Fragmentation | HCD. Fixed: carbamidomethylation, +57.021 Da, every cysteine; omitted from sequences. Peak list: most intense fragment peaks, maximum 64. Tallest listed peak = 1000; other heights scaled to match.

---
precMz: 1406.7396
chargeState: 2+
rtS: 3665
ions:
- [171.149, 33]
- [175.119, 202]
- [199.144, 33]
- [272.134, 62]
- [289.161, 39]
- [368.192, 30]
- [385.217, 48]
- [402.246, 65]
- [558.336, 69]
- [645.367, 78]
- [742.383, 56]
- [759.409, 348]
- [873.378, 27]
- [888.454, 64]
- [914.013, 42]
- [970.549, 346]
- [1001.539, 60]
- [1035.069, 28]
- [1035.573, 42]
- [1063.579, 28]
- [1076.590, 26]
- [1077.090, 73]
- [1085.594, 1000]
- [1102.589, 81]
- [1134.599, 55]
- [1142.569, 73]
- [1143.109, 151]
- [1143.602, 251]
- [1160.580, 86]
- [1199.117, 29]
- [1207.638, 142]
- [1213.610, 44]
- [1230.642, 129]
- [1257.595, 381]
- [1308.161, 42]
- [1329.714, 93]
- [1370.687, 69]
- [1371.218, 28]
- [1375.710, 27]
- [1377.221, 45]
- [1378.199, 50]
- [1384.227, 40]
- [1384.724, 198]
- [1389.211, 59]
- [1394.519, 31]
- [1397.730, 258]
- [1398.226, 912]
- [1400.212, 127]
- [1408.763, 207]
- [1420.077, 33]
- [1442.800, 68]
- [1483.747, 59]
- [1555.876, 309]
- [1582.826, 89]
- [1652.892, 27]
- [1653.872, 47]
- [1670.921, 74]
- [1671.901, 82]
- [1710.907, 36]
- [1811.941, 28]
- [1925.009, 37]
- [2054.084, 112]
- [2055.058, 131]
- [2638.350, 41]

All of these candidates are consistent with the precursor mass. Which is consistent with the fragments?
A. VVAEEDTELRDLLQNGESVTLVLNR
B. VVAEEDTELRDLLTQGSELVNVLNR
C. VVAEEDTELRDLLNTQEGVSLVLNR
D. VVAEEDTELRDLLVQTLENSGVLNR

Candidate D, VVAEEDTELRDLLVQTLENSGVLNR. Matched fragment ions of the b and y series: 21 for A, 21 for B, 21 for C and 32 for D.

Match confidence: very strong
Fragment matches:
171.149 a2
175.119 y1
199.144 b2
272.134 y2-NH3
289.161 y2
385.217 y3-NH3
402.246 y3
558.336 y5
645.367 y6
742.383 b13 2+
759.409 y7
873.378 b8
888.454 y8
914.013 y16 2+
970.549 y17 2+
1001.539 y9
1035.069 y18 2+
1035.573 y18 2+ M+1
1076.590 y19-H2O 2+
1077.090 y19-NH3 2+
1085.594 y19 2+
1102.589 y10
1134.599 y20-NH3 2+
1142.569 b10
1143.109 y20 2+
1143.602 y20 2+ M+1
1199.117 y21-NH3 2+
1207.638 y21 2+
1213.610 y11-NH3
1230.642 y11
1257.595 b11
1329.714 y12
1370.687 b12
1397.730 prec-H2O 2+
1398.226 prec-NH3 2+
1442.800 y13
1555.876 y14
1582.826 b14
1652.892 y15-H2O
1653.872 y15-NH3
1670.921 y15
1710.907 b15
1811.941 b16
1925.009 b17
2054.084 b18
2638.350 b24